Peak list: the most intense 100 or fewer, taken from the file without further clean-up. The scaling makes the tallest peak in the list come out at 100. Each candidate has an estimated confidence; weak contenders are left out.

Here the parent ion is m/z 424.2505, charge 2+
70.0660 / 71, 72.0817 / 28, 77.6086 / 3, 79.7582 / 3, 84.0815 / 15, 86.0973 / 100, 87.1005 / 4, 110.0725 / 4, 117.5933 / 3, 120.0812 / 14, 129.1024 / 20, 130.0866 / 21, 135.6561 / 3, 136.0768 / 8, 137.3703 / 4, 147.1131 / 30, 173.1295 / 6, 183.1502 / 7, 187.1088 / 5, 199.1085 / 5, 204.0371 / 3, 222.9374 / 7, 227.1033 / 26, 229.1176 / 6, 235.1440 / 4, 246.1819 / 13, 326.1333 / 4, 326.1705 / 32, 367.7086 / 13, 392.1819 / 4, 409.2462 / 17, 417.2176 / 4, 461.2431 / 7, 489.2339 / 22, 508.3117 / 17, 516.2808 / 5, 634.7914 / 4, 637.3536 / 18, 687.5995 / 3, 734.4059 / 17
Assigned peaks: y1 (147.11) | y2 (246.18) | y3 (409.25) | y4 (508.31) | y5 (637.35) | y6 (734.41) | y6++ (367.71) | y1-H2O (129.10) | y1-NH3 (130.09) | a2 (183.15) | internal-PE-CO (199.11) | internal-PE (227.10) | internal-EV (229.12) | internal-PEV (326.17) | internal-EVY (392.18) | internal-PEVY (489.23) | immonium P (70.07) | immonium V (72.08) | immonium K-NH3 (84.08) | immonium L/I (86.10) | immonium Y (136.08) | immonium L/I 13C (87.10)
Top candidate: LPEVYVK
Posterior probability: 99%
Also possible: n/a
Mods: none
Molecular formula: C41H66N8O11
Precursor error: +1.6 ppm
Share of listed intensity explained: 85%
Bonds covered: 6 of 6
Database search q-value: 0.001
Observed mass: 846.486 Da
Order taken from the database: none

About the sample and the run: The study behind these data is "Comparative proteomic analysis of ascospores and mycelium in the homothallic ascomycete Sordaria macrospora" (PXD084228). The sample originates from Sordaria macrospora. The sample was digested using trypsin. Measured on Q Exactive HF (HCD).